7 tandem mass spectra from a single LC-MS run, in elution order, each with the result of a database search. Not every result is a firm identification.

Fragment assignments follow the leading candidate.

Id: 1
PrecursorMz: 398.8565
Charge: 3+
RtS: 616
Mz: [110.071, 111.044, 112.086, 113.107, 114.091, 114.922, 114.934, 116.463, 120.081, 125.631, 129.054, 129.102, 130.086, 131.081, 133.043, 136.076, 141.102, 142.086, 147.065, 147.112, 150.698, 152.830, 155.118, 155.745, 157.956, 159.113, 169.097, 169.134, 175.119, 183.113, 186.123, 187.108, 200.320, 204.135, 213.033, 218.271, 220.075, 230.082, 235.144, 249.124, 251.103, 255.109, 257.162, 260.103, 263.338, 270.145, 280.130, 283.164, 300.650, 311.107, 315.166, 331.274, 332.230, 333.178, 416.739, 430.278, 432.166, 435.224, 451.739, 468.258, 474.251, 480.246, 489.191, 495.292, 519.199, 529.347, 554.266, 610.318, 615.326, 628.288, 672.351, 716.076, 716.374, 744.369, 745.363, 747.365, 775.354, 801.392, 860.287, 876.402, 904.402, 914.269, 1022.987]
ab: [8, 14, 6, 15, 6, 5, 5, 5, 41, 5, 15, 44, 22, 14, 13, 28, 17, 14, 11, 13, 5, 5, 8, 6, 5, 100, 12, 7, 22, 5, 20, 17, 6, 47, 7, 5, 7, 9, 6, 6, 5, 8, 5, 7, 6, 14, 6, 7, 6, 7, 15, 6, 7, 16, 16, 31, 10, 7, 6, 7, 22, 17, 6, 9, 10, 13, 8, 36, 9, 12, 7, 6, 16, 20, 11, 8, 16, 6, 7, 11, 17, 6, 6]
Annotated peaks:
- y1 +K, 147.112
- y2 +E[Carbamidomethyl], 333.178
- y3 +F, 480.246
- y6(2+) +RPV, 416.739
- y7(2+) +D, 474.251
- y8(2+) +C[Carbamidomethyl], 554.266
- b4, 519.199
- b4(2+), 260.103
- y1-H2O, 129.102
- y1-NH3, 130.086
- y2-H2O, 315.166
- a2, 220.075
- immonium R-NH3, 112.086
- immonium F, 120.081
- immonium C(cam), 133.043
Peptide candidates:
* SC[Carbamidomethyl]DRPVFE[Carbamidomethyl]K (70%)
Precursor neutral mass: 1193.548 Da

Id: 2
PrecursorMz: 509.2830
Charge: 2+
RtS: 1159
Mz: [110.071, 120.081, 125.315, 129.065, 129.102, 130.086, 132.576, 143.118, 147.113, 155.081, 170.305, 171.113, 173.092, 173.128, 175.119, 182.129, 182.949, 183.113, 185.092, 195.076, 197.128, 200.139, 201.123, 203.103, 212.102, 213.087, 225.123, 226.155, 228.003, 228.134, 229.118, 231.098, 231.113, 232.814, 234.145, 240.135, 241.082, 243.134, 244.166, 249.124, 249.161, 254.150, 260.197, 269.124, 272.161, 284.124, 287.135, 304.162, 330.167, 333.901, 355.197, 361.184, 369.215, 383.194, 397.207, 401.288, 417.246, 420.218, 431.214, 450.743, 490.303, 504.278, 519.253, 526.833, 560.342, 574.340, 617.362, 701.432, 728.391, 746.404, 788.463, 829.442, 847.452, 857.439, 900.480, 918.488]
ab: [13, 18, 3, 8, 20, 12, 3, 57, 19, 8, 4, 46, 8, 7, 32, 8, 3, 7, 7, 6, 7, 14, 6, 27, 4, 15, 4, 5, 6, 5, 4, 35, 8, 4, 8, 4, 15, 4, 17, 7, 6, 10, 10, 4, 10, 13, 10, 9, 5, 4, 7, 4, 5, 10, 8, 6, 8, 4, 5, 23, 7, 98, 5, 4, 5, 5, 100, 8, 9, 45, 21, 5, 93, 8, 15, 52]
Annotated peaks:
- y1 +R, 175.119
- y2 +E, 304.162
- y3 +I, 417.246
- y4 +S, 504.278
- y5 +I, 617.362
- y6 +E, 746.404
- y7 +T, 847.452
- y8 +A, 918.488
- b2 +VA, 171.113
- b3 +T, 272.161
- y2-NH3, 287.135
- y6-H2O, 728.391
- y7-H2O, 829.442
- y8-H2O, 900.480
- y8-H2O(2+), 450.743
- b3-H2O, 254.150
- b4-H2O, 383.194
- a2, 143.118
- a3, 244.166
- int AT-H2O, 155.081
- int AT, 173.092
- int IS-CO, 173.128
- int IS-H2O, 183.113
- int IS, 201.123
- int TE-CO, 203.103
- int TE-H2O, 213.087
- int EI-H2O, 225.123
- int TE, 231.098
- int EI, 243.134
- int EIS, 330.167
- int TEIS, 431.214
Peptide candidates:
* VATEISIER (99%)
Mods: none
Bonds covered: 8 of 8
Precursor neutral mass: 1016.551 Da

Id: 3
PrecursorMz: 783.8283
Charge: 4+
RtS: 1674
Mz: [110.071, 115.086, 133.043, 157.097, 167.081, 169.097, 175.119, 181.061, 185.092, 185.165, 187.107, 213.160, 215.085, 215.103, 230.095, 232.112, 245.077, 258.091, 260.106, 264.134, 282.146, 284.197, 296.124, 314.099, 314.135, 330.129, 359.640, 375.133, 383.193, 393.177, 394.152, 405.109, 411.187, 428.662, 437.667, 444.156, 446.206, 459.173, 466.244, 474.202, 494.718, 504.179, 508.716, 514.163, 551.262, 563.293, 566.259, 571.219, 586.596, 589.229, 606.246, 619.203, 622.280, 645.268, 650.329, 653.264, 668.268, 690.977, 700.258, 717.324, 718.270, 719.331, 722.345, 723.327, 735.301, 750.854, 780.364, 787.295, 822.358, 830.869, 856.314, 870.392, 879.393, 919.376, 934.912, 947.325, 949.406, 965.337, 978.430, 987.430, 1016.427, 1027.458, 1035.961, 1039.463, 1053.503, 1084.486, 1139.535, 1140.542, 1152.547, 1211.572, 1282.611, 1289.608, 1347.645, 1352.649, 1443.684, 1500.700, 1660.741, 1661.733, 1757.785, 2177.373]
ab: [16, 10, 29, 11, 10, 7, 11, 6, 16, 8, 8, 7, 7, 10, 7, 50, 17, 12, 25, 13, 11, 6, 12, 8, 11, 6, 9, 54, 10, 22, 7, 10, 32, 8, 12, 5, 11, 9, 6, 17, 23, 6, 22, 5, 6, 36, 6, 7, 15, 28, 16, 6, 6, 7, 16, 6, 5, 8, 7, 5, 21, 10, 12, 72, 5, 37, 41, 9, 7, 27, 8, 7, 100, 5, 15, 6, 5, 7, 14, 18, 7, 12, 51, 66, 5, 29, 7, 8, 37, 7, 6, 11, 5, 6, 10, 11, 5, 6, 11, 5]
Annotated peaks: no assignments
Peptide candidates: no reliable match
Precursor neutral mass: 3131.284 Da

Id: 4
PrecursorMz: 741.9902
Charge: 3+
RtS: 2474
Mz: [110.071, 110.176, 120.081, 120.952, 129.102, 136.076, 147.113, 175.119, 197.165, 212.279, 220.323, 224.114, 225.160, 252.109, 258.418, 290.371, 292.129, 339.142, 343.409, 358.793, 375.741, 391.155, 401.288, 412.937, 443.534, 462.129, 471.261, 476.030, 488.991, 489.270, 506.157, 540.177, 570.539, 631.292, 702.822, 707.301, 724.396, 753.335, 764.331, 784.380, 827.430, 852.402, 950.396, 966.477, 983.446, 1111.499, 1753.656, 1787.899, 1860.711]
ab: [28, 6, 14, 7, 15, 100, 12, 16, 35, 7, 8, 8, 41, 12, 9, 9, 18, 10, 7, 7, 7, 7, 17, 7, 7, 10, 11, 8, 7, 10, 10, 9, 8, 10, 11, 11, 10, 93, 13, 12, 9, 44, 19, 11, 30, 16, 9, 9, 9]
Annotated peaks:
- y1 +R, 175.119
- y6, 753.335
- y7 +V, 852.402
- y8 +M, 983.446
- y9 +Q, 1111.499
- b2 +[Delta:H(2)C(2)]-VV, 225.160
- b4 +YT, 489.270
- b6 +C[Carbamidomethyl]D, 764.331
- b8 +EG, 950.396
- b4-H2O, 471.261
- b5-H2O, 631.292
- a2, 197.165
- int YQ, 292.129
- int C[Carbamidomethyl]DEG, 462.129
- int TC[Carbamidomethyl]DE, 506.157
- int YTC[Carbamidomethyl]D, 540.177
- immonium F, 120.081
- immonium Y, 136.076
Peptide candidates:
* [Delta:H(2)C(2)]-VVYTC[Carbamidomethyl]DEGYQMVGEMNFR (85%)
Mods: an acetaldehyde adduct on the N-terminus and carbamidomethylation on C5
Bonds covered: 9 of 17
Precursor neutral mass: 2222.949 Da

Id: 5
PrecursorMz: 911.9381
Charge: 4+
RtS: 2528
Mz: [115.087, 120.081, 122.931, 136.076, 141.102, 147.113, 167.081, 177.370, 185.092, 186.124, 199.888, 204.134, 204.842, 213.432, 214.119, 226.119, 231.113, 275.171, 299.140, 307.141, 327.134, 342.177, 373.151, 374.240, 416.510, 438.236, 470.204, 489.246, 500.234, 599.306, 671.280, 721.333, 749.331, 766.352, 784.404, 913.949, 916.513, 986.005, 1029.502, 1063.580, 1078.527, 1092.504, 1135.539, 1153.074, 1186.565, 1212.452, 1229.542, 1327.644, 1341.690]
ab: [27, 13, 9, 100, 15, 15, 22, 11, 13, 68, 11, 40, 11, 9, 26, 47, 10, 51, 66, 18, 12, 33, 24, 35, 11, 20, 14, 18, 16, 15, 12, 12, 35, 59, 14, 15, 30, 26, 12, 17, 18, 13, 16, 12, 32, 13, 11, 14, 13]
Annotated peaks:
- y1 +K, 147.113
- y2 +G, 204.134
- y3 +A, 275.171
- y4 +V, 374.240
- y10, 916.513
- y11 +F, 1063.580
- y21(2+), 1135.539
- y25(2+), 1327.644
- b2 +NV, 214.119
- b3 +Q, 342.177
- b4 +F, 489.246
- b6 +NY, 766.352
- b6-NH3, 749.331
- a2, 186.124
- int PS-H2O, 167.081
- int PS, 185.092
- int PQ, 226.119
- int PSVTD, 500.234
- int PSVTDV, 599.306
- immonium F, 120.081
- immonium Y, 136.076
Peptide candidates:
* NVQFNYPQPSVTDVTQNSFHN[Deamidated]YFGGSEIVVAGK (65%)
* NVQFNYPQPSVTDVTQN[Deamidated]SFHNYFGGSEIVVAGK (20%)
Precursor neutral mass: 3643.723 Da

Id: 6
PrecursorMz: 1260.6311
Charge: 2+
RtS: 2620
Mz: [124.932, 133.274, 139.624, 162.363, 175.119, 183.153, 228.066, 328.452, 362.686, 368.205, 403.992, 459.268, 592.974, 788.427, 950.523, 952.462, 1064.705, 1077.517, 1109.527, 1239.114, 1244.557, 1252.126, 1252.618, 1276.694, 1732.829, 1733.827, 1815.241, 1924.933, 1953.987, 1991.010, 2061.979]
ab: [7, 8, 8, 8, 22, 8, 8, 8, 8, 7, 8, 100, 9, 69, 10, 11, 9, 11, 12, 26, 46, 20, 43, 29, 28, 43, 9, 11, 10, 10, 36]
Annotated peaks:
- y1 +R, 175.119
- y4 +GNL, 459.268
- y7 +ITD, 788.427
- y11, 1276.694
- y17(2+), 952.462
- b12, 1244.557
- b16, 1732.829
- b19 +ITD, 2061.979
- y20-NH3(2+), 1109.527
- parent-NH3(2+), 1252.126
- parent-NH3(2+) M+1, 1252.618
- b16 M+1, 1733.827
Peptide candidates:
* AITPAYPANHADIIFDITDGNLR + a sodium ion in place of a proton (+21.982 Da) (site open) (40%)
Precursor neutral mass: 2519.248 Da

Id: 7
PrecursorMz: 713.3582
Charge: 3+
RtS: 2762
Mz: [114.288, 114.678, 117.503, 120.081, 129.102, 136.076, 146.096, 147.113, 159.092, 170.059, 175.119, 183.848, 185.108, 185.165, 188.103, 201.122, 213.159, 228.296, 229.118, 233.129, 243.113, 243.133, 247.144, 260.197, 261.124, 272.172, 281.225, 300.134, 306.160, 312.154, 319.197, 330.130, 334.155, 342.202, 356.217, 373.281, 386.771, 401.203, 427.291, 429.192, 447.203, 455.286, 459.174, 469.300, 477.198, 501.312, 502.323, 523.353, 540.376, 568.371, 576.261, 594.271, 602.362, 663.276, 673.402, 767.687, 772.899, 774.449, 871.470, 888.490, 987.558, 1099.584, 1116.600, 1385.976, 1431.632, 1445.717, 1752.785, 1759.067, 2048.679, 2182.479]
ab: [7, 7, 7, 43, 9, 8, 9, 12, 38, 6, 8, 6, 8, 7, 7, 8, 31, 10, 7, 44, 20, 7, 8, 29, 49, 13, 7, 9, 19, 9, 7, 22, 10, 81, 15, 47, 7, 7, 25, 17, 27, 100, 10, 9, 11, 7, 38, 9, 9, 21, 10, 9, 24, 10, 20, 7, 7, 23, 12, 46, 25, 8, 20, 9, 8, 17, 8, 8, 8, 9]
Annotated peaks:
- y1 +R, 175.119
- y2 +P, 272.172
- y4 +TK, 501.312
- y5 +T, 602.362
- y6 +A, 673.402
- y7 +T, 774.449
- y8 +N, 888.490
- y9 +V, 987.558
- y10 +E, 1116.600
- y13 +DDV, 1445.717
- y14(2+) +V, 772.899
- b2 +[Delta:H(2)C(2)]-FS, 261.124
- b3 +W, 447.203
- b4 +F, 594.271
- y8-NH3, 871.470
- y10-NH3, 1099.584
- b2-H2O, 243.113
- b3-H2O, 429.192
- b4-H2O, 576.261
- a1, 146.096
- a2, 233.129
- int VE-CO, 201.122
- int VE, 229.118
- int FV, 247.144
- int WF-CO, 306.160
- int VDD, 330.130
- int WF, 334.155
- int DDVE, 459.174
- int FVDD, 477.198
- immonium F, 120.081
- immonium W, 159.092
Peptide candidates:
* [Delta:H(2)C(2)]-FSWFVDDVEVNTATTKPR (85%)
Mods: an acetaldehyde adduct on the N-terminus
Bonds covered: 13 of 17
Precursor neutral mass: 2137.053 Da

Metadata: Cleaved with trypsin. Spectra from Q Exactive.